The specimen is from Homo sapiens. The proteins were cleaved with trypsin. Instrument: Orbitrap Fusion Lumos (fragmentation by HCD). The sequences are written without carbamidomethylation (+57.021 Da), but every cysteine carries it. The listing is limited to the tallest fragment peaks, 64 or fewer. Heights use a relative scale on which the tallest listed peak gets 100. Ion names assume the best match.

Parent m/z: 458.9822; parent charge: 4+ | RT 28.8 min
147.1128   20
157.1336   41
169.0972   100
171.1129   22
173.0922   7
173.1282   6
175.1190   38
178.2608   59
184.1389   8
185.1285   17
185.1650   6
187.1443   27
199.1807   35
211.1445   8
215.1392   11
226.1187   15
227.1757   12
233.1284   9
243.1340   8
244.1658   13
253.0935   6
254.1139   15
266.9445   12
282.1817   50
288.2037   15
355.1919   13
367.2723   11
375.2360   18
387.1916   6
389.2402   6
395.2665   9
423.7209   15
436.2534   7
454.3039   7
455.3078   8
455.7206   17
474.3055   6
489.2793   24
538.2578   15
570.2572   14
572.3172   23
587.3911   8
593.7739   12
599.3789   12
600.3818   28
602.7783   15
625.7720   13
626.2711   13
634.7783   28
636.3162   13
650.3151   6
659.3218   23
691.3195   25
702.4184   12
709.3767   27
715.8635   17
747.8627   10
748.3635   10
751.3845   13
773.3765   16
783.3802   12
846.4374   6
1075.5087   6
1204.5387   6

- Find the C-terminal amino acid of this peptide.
  R (arginine).

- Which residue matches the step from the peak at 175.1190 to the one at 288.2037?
  Between the peaks lies a gap of 113.0847, matching leucine or isoleucine (L/I), for which the residue mass is 113.0841.

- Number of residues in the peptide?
  16 residues in total.

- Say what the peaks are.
  175.1190 = y1 +R, 288.2037 = y2 +I, 375.2360 = y3 +S, 489.2793 = y4 +N, 636.3162 = y5 +M[Oxidation], 773.3765 = y6 +H, 387.1916 = y6++, 455.7206 = y7++ +H, 570.2572 = y9++ +ND, 634.7783 = y10++ +E, 691.3195 = y11++ +I, 747.8627 = y12++ +L, 783.3802 = y13++ +A, 171.1129 = b2 +GI, 572.3172 = y5-CH4SO, 709.3767 = y6-CH4SO, 355.1919 = y6-CH4SO++, 846.4374 = y7-CH4SO, 423.7209 = y7-CH4SO++, 1075.5087 = y9-CH4SO, 538.2578 = y9-CH4SO++, 602.7783 = y10-CH4SO++, 625.7720 = y10-H2O++, 659.3218 = y11-CH4SO++, 715.8635 = y12-CH4SO++, 751.3845 = y13-CH4SO++, 282.1817 = int IPA, 395.2665 = int IPAL, 626.2711 = y10-H2O++ M+1, 748.3635 = y12++ M+1

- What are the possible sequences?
  GIPALIENDHHM[Oxidation]NSIR [99%]

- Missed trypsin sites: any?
  No, none.